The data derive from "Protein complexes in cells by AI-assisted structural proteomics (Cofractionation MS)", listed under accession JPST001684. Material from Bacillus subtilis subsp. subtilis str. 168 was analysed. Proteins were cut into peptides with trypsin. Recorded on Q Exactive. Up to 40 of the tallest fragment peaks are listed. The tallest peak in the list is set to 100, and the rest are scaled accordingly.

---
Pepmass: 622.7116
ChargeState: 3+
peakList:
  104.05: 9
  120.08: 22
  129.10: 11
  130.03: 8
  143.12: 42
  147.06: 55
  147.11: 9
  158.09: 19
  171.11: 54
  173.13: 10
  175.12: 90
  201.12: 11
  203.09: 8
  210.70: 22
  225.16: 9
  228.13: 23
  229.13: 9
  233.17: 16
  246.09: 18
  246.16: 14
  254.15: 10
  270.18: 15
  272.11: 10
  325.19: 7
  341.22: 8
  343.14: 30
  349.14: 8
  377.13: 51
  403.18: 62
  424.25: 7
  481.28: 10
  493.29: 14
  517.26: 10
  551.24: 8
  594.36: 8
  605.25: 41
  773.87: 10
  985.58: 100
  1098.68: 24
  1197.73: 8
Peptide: NILDAVKKINQLIQQK (tentative)
Measured neutral mass: 1865.113 Da
Fragment assignments:
147.11: y1
228.13: b2
341.22: b3
129.10: y1-H2O